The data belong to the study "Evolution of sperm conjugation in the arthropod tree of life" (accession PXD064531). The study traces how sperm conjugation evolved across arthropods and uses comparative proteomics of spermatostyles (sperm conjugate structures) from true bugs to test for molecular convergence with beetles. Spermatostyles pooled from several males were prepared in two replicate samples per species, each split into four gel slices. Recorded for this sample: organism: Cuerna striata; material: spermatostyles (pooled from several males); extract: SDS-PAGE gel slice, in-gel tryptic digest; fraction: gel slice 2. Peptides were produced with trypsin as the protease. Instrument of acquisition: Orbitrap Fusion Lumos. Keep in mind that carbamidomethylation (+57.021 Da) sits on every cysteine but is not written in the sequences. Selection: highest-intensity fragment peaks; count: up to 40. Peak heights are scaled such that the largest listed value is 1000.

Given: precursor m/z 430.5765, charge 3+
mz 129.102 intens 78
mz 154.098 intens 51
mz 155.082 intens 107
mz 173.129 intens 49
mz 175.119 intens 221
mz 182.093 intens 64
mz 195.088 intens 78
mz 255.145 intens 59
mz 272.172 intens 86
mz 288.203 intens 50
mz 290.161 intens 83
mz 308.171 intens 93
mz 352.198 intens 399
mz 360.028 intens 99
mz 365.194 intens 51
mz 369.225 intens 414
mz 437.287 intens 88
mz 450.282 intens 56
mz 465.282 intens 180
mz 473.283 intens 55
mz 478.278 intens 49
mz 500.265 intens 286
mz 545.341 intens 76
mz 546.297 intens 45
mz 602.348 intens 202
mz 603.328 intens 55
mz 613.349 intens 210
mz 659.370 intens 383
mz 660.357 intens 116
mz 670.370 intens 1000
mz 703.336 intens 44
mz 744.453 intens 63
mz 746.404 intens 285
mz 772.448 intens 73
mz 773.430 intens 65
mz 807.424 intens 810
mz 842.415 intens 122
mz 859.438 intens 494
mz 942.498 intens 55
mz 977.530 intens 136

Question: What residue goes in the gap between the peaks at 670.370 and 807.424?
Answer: The gap comes to 137.054. The residue that fits is histidine (H), residue mass 137.059.

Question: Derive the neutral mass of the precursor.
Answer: From (m/z − 1.00728) × 3 we get 1288.708 Da.

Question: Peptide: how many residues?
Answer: Residues: 12.

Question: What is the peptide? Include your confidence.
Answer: QALGIHGLMPPR
Posterior probability: 0.99

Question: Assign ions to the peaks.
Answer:
mz,ion
175.119,y1
182.093,b2-H2O
195.088,internal HG
255.145,y2-NH3
272.172,y2
308.171,internal GIH
352.198,b4-H2O
365.194,internal GIHG
369.225,y3
465.282,b5-H2O
500.265,y4
603.328,b6-NH3
613.349,y5
670.370,y6
772.448,b8-H2O
773.430,b8-NH3
807.424,y7
977.530,y9

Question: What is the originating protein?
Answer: Malic enzyme N-terminal domain-containing protein (g.38904, A0A1B6H4G2, Cuerna arida), residues 81 to 92.

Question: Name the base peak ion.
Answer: You are looking at y6 at m/z 670.370, which corresponds to the last 6 residues (GLMPPR), charge 1+.

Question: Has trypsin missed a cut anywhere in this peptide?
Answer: None present.